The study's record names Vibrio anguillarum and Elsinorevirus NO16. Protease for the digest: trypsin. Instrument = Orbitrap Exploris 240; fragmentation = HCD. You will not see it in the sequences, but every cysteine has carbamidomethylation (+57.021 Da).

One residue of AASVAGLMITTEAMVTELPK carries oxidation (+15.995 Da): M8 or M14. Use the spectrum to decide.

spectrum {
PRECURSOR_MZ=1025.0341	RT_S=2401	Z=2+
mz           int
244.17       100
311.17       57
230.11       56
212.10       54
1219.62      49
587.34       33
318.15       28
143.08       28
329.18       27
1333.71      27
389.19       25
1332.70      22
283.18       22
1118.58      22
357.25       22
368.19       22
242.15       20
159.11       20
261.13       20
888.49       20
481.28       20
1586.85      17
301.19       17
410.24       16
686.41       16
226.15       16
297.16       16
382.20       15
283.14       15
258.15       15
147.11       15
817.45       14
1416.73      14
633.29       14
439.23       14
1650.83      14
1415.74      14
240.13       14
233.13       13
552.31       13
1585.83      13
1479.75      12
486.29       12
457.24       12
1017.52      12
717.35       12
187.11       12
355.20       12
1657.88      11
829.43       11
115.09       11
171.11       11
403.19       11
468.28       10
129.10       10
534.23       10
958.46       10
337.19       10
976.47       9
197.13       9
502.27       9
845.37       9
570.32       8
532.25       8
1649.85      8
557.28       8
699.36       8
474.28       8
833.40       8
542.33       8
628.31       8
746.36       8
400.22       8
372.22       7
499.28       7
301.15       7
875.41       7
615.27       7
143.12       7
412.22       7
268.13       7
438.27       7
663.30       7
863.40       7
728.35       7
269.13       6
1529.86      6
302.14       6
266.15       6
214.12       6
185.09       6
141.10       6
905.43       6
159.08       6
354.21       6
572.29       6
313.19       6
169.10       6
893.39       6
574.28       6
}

y10 at 1118.58, y11 at 1219.62 and y12 at 1332.70 will fit M8 but will not fit M14. The modification resides on M8; written in full, AASVAGLM[+15.9949]ITTEAMVTELPK.

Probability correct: 99%
Peaks accounted for:
244.17	y2
311.17	b4-H2O
230.11	b3
212.10	b3-H2O
1219.62	y11
587.34	y5
318.15	internal GLM[+15.9949]
143.08	b2
329.18	b4
1333.71	y12 isotope
389.19	internal AGLM[+15.9949]
1332.70	y12
1118.58	y10
357.25	y3
242.15	internal AGL
159.11	internal SV-CO
261.13	internal LM[+15.9949]
888.49	y8
301.19	a4
686.41	y6
226.15	y2-H2O
382.20	b5-H2O
258.15	internal ASV
147.11	y1
817.45	y7
1416.73	y13-CH4SO isotope
439.23	b6-H2O
1415.74	y13-CH4SO
240.13	internal ASV-H2O
233.13	internal LM[+15.9949]-CO
552.31	b7-H2O
1479.75	y13
486.29	y4
457.24	b6
1017.52	y9
717.35	b8
187.11	internal SV
115.09	a2
171.11	internal VA
468.28	y4-H2O
129.10	y1-H2O
570.32	b7
1649.85	y15
699.36	b8-H2O
542.33	a7
400.22	b5
372.22	a5
143.12	internal VA-CO
159.08	internal AS
169.10	internal SV-H2O